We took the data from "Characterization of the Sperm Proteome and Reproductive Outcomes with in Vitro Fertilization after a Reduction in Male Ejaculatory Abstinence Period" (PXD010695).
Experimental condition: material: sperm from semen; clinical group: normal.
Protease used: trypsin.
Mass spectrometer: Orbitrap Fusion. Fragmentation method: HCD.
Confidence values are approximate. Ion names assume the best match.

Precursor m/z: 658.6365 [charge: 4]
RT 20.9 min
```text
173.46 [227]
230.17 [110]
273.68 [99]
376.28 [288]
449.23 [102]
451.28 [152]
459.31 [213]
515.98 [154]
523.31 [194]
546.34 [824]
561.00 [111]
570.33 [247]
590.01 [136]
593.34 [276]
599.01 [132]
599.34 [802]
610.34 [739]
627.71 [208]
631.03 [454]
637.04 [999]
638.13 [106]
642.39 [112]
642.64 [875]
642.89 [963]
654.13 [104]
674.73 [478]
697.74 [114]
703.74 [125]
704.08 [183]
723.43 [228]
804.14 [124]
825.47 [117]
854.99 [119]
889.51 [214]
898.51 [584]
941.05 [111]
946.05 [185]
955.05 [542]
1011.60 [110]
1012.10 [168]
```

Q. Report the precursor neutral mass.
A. Neutral mass: 2630.517 Da; formula: (m/z − 1.00728) × 4.

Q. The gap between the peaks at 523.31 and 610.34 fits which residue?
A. The step is 87.03; serine (S) has residue mass 87.03 and matches it.

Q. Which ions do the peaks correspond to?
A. y1 +K(tmt) = 376.28 | y2 +M(ox) = 523.31 | y3 +S = 610.34 | y4 +I = 723.43 | b4²⁺ = 451.28 | b8³⁺ = 515.98 | b9²⁺ +Y = 854.99 | b9³⁺ = 570.33 | b10²⁺ +S = 898.51 | b10³⁺ = 599.34 | b11²⁺ +L = 955.05 | b11³⁺ = 637.04 | b12²⁺ +I = 1011.60 | b12³⁺ = 674.73 | b13³⁺ +S = 703.74 | y2-CH4SO = 459.31 | y3-CH4SO = 546.34 | b10-H2O²⁺ = 889.51 | b11-H2O²⁺ = 946.05 | prec-CH4SO⁴⁺ = 642.64 | prec-H2O⁴⁺ = 654.13 | intact tag = 230.17 | prec-CH4SO⁴⁺+i = 642.89 | b13³⁺+i = 704.08 | b12²⁺+i = 1012.10

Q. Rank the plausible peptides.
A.
* (tmt)-K(tmt)AQDK(tmt)AESYSLISM(ox)K(tmt)	high, 99%

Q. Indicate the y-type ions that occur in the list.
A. y1, y2, y3 and y4.

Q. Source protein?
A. A-kinase anchor protein 3 (AKAP3, O75969), residues 396 to 410.

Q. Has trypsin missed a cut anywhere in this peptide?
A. 2, C-terminal to K1 and K5.

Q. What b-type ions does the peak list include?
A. b4, b8, b9, b10, b11, b12 and b13.